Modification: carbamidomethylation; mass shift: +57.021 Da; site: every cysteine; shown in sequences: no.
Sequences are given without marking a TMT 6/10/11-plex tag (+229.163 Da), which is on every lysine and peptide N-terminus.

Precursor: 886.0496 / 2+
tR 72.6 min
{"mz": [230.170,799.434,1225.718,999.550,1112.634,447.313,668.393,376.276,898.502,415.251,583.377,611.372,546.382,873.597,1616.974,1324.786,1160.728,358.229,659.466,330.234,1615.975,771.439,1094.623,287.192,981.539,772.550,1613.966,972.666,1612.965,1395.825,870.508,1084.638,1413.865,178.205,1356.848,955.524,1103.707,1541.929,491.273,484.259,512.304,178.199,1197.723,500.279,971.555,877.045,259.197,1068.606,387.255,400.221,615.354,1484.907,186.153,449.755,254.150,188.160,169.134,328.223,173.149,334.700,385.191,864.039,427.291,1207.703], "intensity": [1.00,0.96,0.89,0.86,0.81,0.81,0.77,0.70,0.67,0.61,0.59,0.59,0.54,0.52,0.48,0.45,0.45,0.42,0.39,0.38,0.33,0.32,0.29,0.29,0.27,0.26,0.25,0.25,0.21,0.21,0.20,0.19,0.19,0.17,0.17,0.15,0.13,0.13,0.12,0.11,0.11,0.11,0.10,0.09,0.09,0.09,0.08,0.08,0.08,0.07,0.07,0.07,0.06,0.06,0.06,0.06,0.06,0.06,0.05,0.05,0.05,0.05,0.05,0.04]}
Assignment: GAGPVGMVTLLVAK
Probability correct: 0.99
Could also be: none
Modified residues: only the fixed ones
Formula: C75[13C]8H145N17[15N]2O20S
Share of listed intensity explained: 86%
Cleavages seen: 13 of 13
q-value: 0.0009
From protein: Sorbitol dehydrogenase (Sord, Q64442)
Location: 180-193
Measured neutral mass: 1770.085 Da
Stretches of unproven order: none
Peak identities: 230.170 cleaved tag, 799.434 b7, 1225.718 b11, 999.550 b9, 1112.634 b10, 447.313 y2, 668.393 b6, 376.276 y1, 898.502 b8, 415.251 b3, 583.377 a5, 611.372 b5, 546.382 y3, 873.597 y6, 1324.786 b12, 1160.728 y9, 358.229 b2, 659.466 y4, 330.234 a2, 771.439 a7, 1094.623 b10-H2O, 287.192 b1, 981.539 b9-H2O, 772.550 y5, 972.666 y7, 1395.825 b13, 870.508 a8, 1084.638 a10, 1413.865 y12, 1356.848 y11, 1103.707 y8, 484.259 internal PVGMV, 512.304 b4, 1197.723 a11, 971.555 a9, 877.045 p-H2O++, 259.197 a1, 387.255 a3, 1484.907 y13, 254.150 internal GPV, 328.223 internal TLL, 385.191 internal PVGM, 427.291 internal VTLL, 1207.703 b11-H2O

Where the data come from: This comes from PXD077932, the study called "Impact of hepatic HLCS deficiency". The material is from Mus musculus. The sample: run type: fraction series; material: liver; genotype: Hlcs floxed; time: 24 h fasted; tmt mix: eGFP-injected control and iCre-injected Hlcs liver knockout; fraction: 24. Digestion protease: trypsin. Instrument: Orbitrap Fusion Lumos, HCD.